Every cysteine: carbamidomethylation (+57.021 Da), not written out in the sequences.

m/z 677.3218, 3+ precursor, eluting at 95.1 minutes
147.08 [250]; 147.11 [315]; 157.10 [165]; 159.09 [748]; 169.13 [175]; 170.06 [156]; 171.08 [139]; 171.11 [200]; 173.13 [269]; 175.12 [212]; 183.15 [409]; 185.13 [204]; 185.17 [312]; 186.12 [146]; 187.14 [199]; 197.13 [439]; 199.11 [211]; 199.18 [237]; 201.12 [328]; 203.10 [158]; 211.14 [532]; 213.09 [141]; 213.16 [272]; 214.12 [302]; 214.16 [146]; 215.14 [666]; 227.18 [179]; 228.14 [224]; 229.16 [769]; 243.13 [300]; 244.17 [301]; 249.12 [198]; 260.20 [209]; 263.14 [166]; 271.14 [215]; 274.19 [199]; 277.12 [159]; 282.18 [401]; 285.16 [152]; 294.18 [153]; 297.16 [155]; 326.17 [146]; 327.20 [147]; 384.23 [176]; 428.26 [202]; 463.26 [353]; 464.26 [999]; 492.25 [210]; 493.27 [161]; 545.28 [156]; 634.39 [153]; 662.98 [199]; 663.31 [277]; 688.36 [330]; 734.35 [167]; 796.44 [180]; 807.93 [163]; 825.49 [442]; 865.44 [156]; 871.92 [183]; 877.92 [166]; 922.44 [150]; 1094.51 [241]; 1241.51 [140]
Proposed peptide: WTDEYLKENYGDLEVR
Reliability: 90%
Modifications: none
Calculated mass: 2028.9429 Da
Error: +0.3 ppm
Cleavages seen: 6 of 15
From protein: JmjC domain-containing protein (NEMVEDRAFT_v1g172835, A7SPF6)
Stretches of unproven order: D3-K7, E8-Y10, G11-E14
Peak annotations: 159.09 = immonium W; 175.12 = y1; 274.19 = y2; 688.36 = y6; 871.92 = y14^2+; 922.44 = y15^2+; 1094.51 = y9

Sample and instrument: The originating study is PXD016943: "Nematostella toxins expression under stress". Sample species: Nematostella vectensis. Recorded for this sample: material: whole polyps (3 females pooled); strain: North Carolina population; treatment: control (20 °C, normal conditions). Digested with trypsin. The fragmentation method was HCD, and the measurements were made on Q Exactive.